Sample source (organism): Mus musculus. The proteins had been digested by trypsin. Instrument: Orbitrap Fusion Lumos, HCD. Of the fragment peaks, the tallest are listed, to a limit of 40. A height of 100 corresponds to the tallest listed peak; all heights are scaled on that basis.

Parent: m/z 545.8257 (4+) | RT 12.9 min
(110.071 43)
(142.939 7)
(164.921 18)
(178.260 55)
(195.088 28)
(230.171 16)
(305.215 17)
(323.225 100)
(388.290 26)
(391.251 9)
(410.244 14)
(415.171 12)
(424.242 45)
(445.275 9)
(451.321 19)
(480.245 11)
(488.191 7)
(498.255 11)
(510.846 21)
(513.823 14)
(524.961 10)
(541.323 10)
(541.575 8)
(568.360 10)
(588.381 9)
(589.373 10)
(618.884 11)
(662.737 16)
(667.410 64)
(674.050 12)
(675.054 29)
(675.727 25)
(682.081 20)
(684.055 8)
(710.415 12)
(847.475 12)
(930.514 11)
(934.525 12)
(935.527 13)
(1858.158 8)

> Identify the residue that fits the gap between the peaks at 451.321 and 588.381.
Delta = 137.060; match: histidine (H) (residue mass 137.059).

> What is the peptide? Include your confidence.
1. HGGYK(tmtpro)PTDK(tmtpro)HK(tmtpro) (secure, 99%)

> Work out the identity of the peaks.
110.071 = imm. H, 195.088 = b2, 305.215 = intact tag, 415.171 = b4, 424.242 = b5 2+, 445.275 = y6 3+, 451.321 = y1, 510.846 = y3 2+, 541.323 = precursor-H2O 4+, 541.575 = precursor-NH3 4+, 568.360 = y4 2+, 588.381 = y2, 589.373 = y7 3+, 618.884 = y5 2+, 662.737 = y9 3+, 667.410 = y6 2+, 710.415 = GGYK(tmtpro) internal, 847.475 = b5

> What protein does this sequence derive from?
Creatine kinase M-type (Ckm, P07310), residues 97 to 107.

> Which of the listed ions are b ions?
b2, b4 and b5.